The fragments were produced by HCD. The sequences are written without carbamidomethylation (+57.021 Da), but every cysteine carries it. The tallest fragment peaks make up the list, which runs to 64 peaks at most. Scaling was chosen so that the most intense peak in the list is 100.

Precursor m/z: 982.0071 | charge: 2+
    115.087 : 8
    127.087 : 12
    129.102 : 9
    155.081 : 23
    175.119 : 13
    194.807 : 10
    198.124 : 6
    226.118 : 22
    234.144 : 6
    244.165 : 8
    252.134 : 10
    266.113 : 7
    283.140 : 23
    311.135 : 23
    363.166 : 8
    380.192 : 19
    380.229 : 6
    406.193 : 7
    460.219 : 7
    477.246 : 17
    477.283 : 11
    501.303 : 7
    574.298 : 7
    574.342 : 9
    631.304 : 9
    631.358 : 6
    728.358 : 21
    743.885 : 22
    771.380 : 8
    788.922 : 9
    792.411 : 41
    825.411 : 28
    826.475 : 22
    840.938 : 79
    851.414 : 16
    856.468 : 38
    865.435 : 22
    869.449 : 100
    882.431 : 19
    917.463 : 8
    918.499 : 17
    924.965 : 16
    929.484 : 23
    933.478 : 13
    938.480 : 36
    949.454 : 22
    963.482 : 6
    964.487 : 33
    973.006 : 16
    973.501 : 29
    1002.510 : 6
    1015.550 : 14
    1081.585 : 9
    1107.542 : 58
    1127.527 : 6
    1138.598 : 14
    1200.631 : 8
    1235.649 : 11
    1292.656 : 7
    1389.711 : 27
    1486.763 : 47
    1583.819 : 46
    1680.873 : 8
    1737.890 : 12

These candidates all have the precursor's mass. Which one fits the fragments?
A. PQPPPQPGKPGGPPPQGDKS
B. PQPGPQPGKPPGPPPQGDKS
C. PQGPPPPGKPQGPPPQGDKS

The answer is C. In terms of matched b and y ions, the counts are 15 for A, 21 for B and 29 for C.

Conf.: 0.99
Peak assignments:
y2 +KS 234.144
y4 +GD 406.193
y6 +PQ 631.304
y7 +P 728.358
y8 +P 825.411
y9 +G 882.431
y11 +PQ 1107.542
y13 +GK 1292.656
y14 +P 1389.711
y15 +P 1486.763
y15++ 743.885
y16 +P 1583.819
y16++ 792.411
y17 +P 1680.873
y17++ 840.938
y18 +G 1737.890
y18++ 869.449
y19++ +Q 933.478
b2 +PQ 226.118
b3 +G 283.140
b4 +P 380.192
b5 +P 477.246
b6 +P 574.298
b9 +PGK 856.468
b11 +PQ 1081.585
b12 +G 1138.598
b13 +P 1235.649
b18++ 865.435
b19++ +K 929.484
y19-NH3++ 924.965
b3-NH3 266.113
b4-NH3 363.166
b5-NH3 460.219
a2 198.124
parent-H2O++ 973.006
GP-CO internal 127.087
GP internal 155.081
GPP internal 252.134
PPGK internal 380.229
PPPGK internal 477.283
parent-H2O++ iso1 973.501